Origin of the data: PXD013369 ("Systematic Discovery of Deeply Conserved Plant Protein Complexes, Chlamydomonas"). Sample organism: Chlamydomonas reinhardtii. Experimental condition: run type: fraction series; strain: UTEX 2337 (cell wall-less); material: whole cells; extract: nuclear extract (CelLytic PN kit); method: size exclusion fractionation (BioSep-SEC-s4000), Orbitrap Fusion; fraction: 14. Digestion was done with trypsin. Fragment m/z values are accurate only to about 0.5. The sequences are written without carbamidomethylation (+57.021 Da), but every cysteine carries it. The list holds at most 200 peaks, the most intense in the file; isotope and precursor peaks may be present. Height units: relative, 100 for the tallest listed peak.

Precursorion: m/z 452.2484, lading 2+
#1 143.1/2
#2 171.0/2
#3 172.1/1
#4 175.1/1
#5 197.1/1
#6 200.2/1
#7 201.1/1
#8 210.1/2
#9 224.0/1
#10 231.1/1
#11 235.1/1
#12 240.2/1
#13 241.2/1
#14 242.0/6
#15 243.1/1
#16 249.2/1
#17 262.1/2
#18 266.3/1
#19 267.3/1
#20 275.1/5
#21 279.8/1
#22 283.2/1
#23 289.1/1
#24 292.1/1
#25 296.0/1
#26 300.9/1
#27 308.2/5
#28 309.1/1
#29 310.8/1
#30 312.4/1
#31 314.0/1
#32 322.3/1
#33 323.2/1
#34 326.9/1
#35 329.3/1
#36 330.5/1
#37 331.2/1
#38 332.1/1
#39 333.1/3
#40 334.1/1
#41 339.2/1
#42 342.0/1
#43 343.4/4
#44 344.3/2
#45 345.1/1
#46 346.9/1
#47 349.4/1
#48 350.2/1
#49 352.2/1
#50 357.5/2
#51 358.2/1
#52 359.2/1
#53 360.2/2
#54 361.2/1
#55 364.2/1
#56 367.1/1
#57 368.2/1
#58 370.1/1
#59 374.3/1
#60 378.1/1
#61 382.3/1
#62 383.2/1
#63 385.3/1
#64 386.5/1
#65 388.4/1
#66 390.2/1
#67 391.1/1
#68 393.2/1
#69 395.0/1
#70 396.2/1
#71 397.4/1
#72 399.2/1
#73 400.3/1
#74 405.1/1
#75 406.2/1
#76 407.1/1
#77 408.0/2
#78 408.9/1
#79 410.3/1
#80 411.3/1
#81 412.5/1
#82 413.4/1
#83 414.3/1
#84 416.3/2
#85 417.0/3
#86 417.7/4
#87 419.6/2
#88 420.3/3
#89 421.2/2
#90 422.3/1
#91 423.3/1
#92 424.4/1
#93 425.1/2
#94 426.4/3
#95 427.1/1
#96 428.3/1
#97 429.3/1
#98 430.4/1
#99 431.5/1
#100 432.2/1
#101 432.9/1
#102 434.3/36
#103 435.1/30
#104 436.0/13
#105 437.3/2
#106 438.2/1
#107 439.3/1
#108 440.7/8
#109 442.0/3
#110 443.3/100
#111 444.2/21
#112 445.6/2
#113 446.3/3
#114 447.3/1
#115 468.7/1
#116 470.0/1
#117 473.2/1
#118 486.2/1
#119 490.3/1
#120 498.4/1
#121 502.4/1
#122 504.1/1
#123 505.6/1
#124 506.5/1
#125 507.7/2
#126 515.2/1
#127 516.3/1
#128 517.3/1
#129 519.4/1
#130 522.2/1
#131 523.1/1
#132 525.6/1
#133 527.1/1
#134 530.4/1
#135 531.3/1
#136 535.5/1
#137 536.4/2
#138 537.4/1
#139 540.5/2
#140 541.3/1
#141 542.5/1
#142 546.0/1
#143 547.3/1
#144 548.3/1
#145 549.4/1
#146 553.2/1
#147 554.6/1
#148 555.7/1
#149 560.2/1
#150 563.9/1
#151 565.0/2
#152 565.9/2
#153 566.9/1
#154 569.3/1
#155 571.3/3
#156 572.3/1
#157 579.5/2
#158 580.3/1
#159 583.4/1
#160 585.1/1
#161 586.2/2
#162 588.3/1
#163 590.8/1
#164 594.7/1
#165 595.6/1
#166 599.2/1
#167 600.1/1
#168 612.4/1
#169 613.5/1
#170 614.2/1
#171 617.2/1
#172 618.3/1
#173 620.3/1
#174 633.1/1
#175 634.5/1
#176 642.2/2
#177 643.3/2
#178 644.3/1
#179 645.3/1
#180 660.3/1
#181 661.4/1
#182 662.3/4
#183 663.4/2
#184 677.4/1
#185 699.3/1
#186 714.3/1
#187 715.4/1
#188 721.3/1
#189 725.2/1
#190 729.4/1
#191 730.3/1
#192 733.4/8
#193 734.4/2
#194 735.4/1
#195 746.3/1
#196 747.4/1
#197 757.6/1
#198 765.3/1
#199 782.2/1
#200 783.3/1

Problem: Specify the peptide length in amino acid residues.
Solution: Residues: 9.

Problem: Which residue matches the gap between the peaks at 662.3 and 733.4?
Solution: Measured gap 71.1 versus residue mass 71.0: a match to alanine (A).

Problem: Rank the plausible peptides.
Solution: GLADTLASR
Posterior probability: 99%

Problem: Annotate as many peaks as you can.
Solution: 443.3 parent-H2O++, 733.4 y7, 242.0 b3, 662.3 y6, 446.3 y4, 333.1 y3, 571.3 b6, 734.4 y7 isotope, 262.1 y2, 663.4 y6 isotope, 447.3 y4 isotope

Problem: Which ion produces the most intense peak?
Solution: Ion: parent-H2O++. m/z: 443.3. Corresponds to the whole peptide after loss of water.

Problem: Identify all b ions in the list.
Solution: b3 and b6.

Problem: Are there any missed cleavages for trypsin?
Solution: No.